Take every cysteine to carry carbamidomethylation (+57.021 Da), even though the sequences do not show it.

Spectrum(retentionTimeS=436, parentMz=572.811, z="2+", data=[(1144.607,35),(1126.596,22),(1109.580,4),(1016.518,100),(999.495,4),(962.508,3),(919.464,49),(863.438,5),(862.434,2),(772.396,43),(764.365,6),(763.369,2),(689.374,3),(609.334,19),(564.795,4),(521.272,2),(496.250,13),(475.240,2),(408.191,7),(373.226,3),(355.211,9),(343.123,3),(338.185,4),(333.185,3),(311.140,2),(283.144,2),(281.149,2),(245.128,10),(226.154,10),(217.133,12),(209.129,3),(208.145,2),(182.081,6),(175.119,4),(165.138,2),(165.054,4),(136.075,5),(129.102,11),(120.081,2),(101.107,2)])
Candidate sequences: {"KPFYLYTGR": "99%"}
Modifications: none | Backbone bonds with an ion: 7 of 8 | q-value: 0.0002
Peak identities:
101.107 → a1
120.081 → imm. F
136.075 → imm. Y
175.119 → y1
208.145 → b2-18
209.129 → b2-17
217.133 → internal PF-28
226.154 → b2
245.128 → internal PF
283.144 → internal FY-28
311.140 → internal FY
333.185 → y3
355.211 → b3-18
373.226 → b3
408.191 → internal PFY
496.250 → y4
521.272 → internal PFYL
609.334 → y5
772.396 → y6
919.464 → y7
999.495 → y8-17
1016.518 → y8
1144.607 → precursor

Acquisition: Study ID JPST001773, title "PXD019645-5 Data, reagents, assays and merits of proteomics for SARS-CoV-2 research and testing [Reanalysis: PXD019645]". The sample was digested using trypsin. Spectra were acquired on Orbitrap Fusion Lumos.